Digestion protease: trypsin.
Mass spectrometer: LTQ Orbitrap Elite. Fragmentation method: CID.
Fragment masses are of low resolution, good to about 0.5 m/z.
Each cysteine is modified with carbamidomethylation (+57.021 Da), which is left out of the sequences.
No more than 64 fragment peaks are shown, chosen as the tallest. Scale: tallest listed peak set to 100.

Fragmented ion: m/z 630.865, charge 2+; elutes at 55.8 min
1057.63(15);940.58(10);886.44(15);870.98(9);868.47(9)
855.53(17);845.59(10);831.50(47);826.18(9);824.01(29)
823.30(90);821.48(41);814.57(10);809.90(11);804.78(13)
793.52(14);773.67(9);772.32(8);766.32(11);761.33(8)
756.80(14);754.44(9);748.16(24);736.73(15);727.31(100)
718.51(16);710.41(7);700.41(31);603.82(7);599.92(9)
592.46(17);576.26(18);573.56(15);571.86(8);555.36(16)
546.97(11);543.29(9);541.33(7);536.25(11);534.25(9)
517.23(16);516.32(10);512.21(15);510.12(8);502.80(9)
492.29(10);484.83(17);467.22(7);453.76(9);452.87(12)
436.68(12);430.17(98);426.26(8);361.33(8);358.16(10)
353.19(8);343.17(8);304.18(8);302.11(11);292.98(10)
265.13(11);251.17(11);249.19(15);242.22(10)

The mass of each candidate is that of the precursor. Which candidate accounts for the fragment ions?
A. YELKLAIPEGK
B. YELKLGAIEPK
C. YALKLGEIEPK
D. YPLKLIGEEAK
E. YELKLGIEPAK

The answer is A, YELKLAIPEGK. Matched b and y ions: 10 for A, 6 for B, 0 for C, 1 for D and 6 for E.

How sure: 99%
Fragment matches: {"a2": 265.13, "b2": 292.98, "y4": 430.17, "y9²⁺": 484.83, "b4-H2O": 516.32, "b4-NH3": 517.23, "b4": 534.25, "y5": 543.29, "b6-H2O": 700.41, "y7-NH3": 710.41, "b6": 718.51, "y7": 727.31, "b7-NH3": 814.57, "b7": 831.50, "y8": 855.53, "b9": 1057.63}